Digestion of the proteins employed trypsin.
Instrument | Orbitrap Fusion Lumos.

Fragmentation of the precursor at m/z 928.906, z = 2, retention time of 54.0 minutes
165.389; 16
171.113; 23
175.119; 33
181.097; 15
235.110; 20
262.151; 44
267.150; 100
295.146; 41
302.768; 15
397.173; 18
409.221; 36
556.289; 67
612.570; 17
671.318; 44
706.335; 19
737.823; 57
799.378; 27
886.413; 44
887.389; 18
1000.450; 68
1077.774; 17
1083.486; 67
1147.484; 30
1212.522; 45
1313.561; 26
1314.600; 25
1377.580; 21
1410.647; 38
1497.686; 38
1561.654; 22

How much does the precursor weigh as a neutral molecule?
1855.797 Da, obtained as 2 × (m/z − 1.00728).

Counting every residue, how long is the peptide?
It has 15 residues.

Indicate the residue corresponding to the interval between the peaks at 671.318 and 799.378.
A residue mass of 128.059, that of glutamine (Q), matches the observed gap of 128.060.

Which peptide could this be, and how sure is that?
1. FFTPTEM(+15.99)TSQDFFSR (0.98)

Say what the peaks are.
175.119 y_1, 235.110 int. FS, 262.151 y_2, 267.150 a_2, 295.146 b_2, 409.221 y_3, 556.289 y_4, 671.318 y_5, 799.378 y_6, 886.413 y_7

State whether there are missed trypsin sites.
No, none.

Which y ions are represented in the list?
y1, y2, y3, y4, y5, y6 and y7.

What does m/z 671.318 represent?
m/z 671.318 is due to y_5, that is, the last 5 residues (DFFSR), charge 1+.

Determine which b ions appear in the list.
b2.